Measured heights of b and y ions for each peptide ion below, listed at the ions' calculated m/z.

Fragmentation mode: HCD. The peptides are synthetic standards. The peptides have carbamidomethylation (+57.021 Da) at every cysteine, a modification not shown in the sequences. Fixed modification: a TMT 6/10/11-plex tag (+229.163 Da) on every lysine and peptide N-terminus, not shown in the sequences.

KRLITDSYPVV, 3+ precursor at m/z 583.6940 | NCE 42
```text
118.086 6 [y1];
217.155 3 [y2];
314.207 5 [y3];
372.268 4 [b2 2+];
428.810 2 [b3 2+];
485.352 2 [b4 2+];
535.876 4 [b5 2+];
587.428 1 [b1];
593.390 100 [b6 2+];
636.906 40 [b7 2+];
718.437 11 [b8 2+];
766.964 1 [b9 2+];
1185.772 2 [b6];
1272.804 1 [b7]
```

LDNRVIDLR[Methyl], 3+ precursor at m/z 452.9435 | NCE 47
```text
189.135 46 [y1];
302.219 100 [y2];
343.254 16 [b1];
364.716 9 [b4 2+];
414.250 1 [b5 2+];
417.246 8 [y3];
450.275 1 [y7 2+];
458.281 31 [b2];
528.306 3 [b7 2+];
530.330 6 [y4];
572.324 7 [b3];
629.398 4 [y5]
```

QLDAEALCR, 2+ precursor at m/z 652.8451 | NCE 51
```text
175.119 58 [y1];
335.150 12 [y2];
358.229 63 [b1];
448.234 4 [y3];
471.313 18 [b2];
519.271 17 [y4];
586.340 100 [b3];
648.313 2 [y5];
657.377 33 [b4];
719.350 14 [y6];
786.419 27 [b5];
834.377 1 [y7];
857.457 3 [b6];
947.461 1 [y8]
```

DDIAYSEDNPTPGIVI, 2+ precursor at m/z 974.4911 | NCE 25
```text
231.170 6 [y2];
345.197 1 [b1];
460.224 3 [b2];
498.329 100 [y5];
573.308 5 [b3];
599.376 1 [y6];
644.345 8 [b4];
696.429 11 [y7];
807.409 22 [b5];
810.472 1 [y8];
894.441 5 [b6];
1023.483 5 [b7];
1138.510 15 [b8];
1252.553 40 [b9];
1349.606 1 [b10];
1450.654 42 [b11]
```

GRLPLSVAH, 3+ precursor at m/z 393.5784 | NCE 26
```text
156.077 63 [y1];
222.150 6 [b2 2+];
227.114 8 [y2];
312.179 2 [y6 2+];
326.182 1 [y3];
383.760 1 [b5 2+];
413.214 5 [y4];
427.276 20 [b6 2+];
476.811 45 [b7 2+];
512.329 100 [b8 2+];
526.298 3 [y5];
623.351 3 [y6];
766.514 1 [b5];
853.546 6 [b6];
952.614 5 [b7]
```

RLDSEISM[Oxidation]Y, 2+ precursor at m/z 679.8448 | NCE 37
```text
182.081 28 [y1];
329.117 8 [y2];
351.211 14 [b4 2+];
386.271 11 [b1];
415.732 100 [b5 2+];
416.149 2 [y3];
472.274 29 [b6 2+];
499.355 4 [b2];
515.790 39 [b7 2+];
589.308 2 [b8 2+];
614.382 42 [b3];
701.414 11 [b4];
830.457 97 [b5];
943.541 18 [b6];
1030.573 17 [b7]
```

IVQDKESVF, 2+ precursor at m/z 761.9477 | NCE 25
```text
343.254 35 [b1];
442.323 18 [b2];
521.837 8 [b5 2+];
570.381 7 [b3];
586.358 27 [b6 2+];
629.874 31 [b7 2+];
679.408 100 [b8 2+];
685.408 45 [b4];
838.487 29 [y5];
953.514 6 [y6];
1081.573 6 [y7];
1180.641 13 [y8]
```

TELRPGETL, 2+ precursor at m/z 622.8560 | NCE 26
```text
233.150 15 [y2];
331.218 18 [b1];
365.226 25 [b4 2+];
460.260 79 [b2];
506.785 69 [b7 2+];
516.266 42 [y5];
557.309 42 [b8 2+];
573.345 13 [b3];
729.446 30 [b4];
785.452 100 [y7];
914.494 23 [y8]
```